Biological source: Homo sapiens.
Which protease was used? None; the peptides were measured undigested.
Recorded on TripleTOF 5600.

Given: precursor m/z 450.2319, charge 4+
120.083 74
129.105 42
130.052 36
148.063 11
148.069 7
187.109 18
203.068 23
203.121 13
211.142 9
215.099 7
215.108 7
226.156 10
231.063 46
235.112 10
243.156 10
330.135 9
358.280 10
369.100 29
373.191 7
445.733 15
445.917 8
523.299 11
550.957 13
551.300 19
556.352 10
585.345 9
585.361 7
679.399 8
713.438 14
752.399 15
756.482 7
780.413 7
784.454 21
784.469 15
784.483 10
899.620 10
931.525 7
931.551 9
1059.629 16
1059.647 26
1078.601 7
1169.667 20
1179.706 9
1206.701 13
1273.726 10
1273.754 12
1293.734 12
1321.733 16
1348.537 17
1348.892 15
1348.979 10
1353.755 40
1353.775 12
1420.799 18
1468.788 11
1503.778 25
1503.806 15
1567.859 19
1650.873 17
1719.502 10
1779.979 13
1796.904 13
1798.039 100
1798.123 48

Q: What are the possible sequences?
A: DDVDFKAKVTRVEFE
Probability: 0.99

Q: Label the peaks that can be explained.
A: 120.08 -> F immonium | 231.06 -> b2 | 1353.76 -> y11 | 130.05 -> y1-H2O | 1503.78 -> b13 | 203.07 -> a2 | 784.45 -> y13^2 | 551.30 -> b10-H2O^2 | 1567.86 -> y13 | 1650.87 -> b14 | 752.40 -> b13^2 | 445.73 -> p-H2O^4 | 550.96 -> b14^3 | 1206.70 -> y10 | 1468.79 -> y12 | 148.06 -> y1 | 523.30 -> y13^3 | 330.14 -> b3 | 1078.60 -> y9 | 780.41 -> y6

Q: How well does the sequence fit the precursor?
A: From the calculated m/z, 450.2309, an error of +2.2 ppm follows.

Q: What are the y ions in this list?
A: y1, y6, y9, y10, y11, y12 and y13.

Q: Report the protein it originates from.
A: Hypoxia up-regulated protein 1 (HYOU1, Q9Y4L1), residues 335 to 349.

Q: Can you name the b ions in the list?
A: b2, b3, b13 and b14.